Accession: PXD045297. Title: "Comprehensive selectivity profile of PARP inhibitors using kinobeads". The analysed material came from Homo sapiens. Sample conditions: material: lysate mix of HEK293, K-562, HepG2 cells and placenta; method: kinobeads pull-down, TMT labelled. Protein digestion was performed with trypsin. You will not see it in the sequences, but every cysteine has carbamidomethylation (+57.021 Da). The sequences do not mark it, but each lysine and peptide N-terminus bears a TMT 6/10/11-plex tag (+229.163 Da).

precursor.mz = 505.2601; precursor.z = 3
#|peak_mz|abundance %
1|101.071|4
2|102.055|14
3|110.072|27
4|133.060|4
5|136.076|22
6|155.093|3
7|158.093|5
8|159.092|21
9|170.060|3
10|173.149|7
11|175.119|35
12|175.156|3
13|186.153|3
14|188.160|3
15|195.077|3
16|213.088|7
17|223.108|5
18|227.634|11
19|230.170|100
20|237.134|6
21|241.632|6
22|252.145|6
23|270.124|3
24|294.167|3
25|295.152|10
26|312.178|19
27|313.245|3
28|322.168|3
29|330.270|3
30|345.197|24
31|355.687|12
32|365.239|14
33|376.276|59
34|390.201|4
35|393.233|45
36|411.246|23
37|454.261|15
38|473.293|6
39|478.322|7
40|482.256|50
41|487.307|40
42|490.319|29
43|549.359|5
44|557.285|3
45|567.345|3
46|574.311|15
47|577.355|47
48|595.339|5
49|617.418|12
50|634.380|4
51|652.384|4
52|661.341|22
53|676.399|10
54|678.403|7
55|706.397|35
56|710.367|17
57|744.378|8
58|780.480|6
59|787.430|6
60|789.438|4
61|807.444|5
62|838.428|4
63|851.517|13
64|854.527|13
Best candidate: YLAEM(ox)SYVHR
Estimated confidence: 99%
Molecular formula: C65[13C]4H105N16[15N]O19S
Mass error: -0.9 ppm
Explained intensity: 51%
Bonds covered: 8 of 9
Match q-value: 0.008
From protein: Ephrin type-B receptor 4 (EPHB4, P54760)
Species: Homo sapiens
Neutral mass: 1512.758 Da
Residues whose order the peaks leave open: L2-A3
Assignments: 175.12 = y1 | 312.18 = y2 | 411.25 = y3 | 574.31 = y4 | 661.34 = y5 | 393.23 = b1 | 577.36 = b3 | 706.40 = b4 | 158.09 = y1-NH3 | 294.17 = y2-H2O | 295.15 = y2-NH3 | 557.29 = y4-NH3 | 322.17 = y5-H2O^2 | 744.38 = y6-CH4SO | 789.44 = b5-CH4SO | 365.24 = a1 | 478.32 = a2 | 549.36 = a3 | 678.40 = a4 | 102.06 = imm E | 110.07 = imm H | 136.08 = imm Y | 230.17 = intact tag